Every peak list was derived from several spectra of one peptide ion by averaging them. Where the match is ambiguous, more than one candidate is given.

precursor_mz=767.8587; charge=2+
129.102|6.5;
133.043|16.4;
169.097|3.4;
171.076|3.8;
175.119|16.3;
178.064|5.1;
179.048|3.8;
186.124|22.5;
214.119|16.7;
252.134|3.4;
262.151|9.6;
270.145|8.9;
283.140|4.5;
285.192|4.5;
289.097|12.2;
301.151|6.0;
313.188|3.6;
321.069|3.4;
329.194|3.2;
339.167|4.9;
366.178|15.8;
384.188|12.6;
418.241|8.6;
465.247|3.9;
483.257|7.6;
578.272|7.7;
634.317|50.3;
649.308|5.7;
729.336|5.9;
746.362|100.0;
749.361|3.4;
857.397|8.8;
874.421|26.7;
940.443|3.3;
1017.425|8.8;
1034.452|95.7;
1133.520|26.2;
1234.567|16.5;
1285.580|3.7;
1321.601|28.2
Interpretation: GGVSTVC[Carbamidomethyl]QPAC[Carbamidomethyl]GVSR [secure]
PTMs: carbamidomethylation on C7 and carbamidomethylation on C11
Theoretical neutral mass: 1533.7028 Da
Bonds covered: 11 of 14
Protein match: Keratin-associated protein 11-1 (KRTAP11-1, Q8IUC1)
Position in protein: 135-149
Protein's organism: Homo sapiens
Residues the ladder does not order: G1-V3, G12-V13
Peak labels: {"Imm-C(cam)": 133.043, "internal-PA": 169.097, "y1": 175.119, "a3": 186.124, "b3": 214.119, "y2": 262.151, "b4-H2O": 283.140, "internal-C[Carbamidomethyl]Q": 289.097, "b4": 301.151, "b5-H2O": 384.188, "y4": 418.241, "b6-H2O": 483.257, "y5": 578.272, "y6": 649.308, "y7-NH3": 729.336, "y7": 746.362, "y8-NH3": 857.397, "y8": 874.421, "y9-NH3": 1017.425, "y9": 1034.452, "y10": 1133.520, "y11": 1234.567, "y12": 1321.601}

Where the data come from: The sample was prepared from Homo sapiens. Fragmentation type: HCD.